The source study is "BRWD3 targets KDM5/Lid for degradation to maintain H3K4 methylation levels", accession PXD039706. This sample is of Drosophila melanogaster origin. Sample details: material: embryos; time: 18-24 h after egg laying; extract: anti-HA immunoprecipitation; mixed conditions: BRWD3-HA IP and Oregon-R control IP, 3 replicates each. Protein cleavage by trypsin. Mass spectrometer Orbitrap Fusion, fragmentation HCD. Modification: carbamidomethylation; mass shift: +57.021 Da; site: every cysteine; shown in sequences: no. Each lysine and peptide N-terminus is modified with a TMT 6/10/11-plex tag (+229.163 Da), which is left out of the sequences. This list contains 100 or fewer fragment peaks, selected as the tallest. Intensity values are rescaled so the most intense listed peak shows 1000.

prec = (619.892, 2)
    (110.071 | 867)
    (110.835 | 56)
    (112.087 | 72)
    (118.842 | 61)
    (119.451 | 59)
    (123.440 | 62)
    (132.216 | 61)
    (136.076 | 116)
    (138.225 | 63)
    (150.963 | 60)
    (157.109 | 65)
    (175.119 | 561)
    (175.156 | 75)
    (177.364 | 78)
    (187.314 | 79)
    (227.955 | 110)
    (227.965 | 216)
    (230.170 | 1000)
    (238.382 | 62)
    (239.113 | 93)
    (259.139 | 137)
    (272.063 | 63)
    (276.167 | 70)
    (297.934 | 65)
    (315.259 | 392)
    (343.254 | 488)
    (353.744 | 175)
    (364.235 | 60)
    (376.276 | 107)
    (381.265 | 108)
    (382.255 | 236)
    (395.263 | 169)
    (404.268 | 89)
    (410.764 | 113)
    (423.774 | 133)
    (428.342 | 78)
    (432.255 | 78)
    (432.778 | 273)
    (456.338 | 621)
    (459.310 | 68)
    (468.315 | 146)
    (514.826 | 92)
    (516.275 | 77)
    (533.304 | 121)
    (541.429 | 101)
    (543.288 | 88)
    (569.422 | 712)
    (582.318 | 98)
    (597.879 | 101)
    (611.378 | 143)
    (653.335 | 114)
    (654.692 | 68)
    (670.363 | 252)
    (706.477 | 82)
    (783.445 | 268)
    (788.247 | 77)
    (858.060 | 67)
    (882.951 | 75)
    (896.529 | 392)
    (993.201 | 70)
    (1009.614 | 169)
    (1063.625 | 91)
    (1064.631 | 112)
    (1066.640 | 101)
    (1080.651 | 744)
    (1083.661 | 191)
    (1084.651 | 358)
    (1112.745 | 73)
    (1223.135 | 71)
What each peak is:
| m/z | ion |
|---|---|
| 175.119 | y1 |
| 276.167 | y2 |
| 432.255 | y4 |
| 533.304 | y5 |
| 670.363 | y6 |
| 783.445 | y7 |
| 896.529 | y8 |
| 343.254 | b1 |
| 456.338 | b2 |
| 569.422 | b3 |
| 706.477 | b4 |
| 353.744 | b4²⁺ |
| 404.268 | b5²⁺ |
| 432.778 | b6²⁺ |
| 157.109 | y1-H2O |
| 259.139 | y2-NH3 |
| 516.275 | y5-NH3 |
| 653.335 | y6-NH3 |
| 395.263 | b5-H2O²⁺ |
| 423.774 | b6-H2O²⁺ |
| 315.259 | a1 |
| 428.342 | a2 |
| 541.429 | a3 |
| 611.378 | p-NH3²⁺ |
| 239.113 | int(HT) |
| 364.235 | int(LIH) |
| 110.071 | immonium H |
| 112.087 | immonium R-NH3 |
| 230.170 | cleaved tag |
Peptide matches:
1) LLIHTGVTR (prob. 0.99)
Theoretical neutral mass: 1237.7709 Da; Matched intensity: 62%; Backbone bonds with an ion: 8 of 8; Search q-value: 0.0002; From protein: Rab GDP dissociation inhibitor (Gdi, Q24349); Location: 90-98; Measured neutral mass: 1237.769 Da